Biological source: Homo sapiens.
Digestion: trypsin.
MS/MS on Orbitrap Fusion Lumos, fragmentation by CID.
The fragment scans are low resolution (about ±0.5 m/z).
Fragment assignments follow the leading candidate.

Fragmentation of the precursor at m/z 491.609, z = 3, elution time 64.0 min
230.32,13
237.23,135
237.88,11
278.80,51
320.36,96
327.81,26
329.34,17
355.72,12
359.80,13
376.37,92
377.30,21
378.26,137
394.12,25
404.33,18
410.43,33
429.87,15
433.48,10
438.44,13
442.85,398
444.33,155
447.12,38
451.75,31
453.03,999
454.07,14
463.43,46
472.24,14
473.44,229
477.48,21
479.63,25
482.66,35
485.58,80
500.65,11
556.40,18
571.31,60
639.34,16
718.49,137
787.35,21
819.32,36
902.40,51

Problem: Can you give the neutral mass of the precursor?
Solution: The expression (m/z − 1.00728) × 3 evaluates to 1471.805 Da.

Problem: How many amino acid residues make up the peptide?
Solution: A total of 8 residues.

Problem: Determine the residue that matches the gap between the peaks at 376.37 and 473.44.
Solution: The spacing of 97.07 matches proline (P), whose residue mass is 97.05.

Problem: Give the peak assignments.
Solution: 237.23 [y2++], 278.80 [y3-H3PO4++], 327.81 [y3++], 376.37 [y1+], 377.30 [y1+ 13C], 378.26 [y4++], 410.43 [b5++], 442.85 [y5-H2O++], 444.33 [a2+], 473.44 [y2+], 485.58 [p-H2O+++], 556.40 [y3-H3PO4+], 571.31 [b3+], 718.49 [b4+], 819.32 [b5+]

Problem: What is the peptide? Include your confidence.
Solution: (tmt)-LEVFTT(ph)PK(tmt) - confident

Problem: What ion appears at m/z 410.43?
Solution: What appears at m/z 410.43 is b5++, namely the first 5 residues (LEVFT), charge 2+.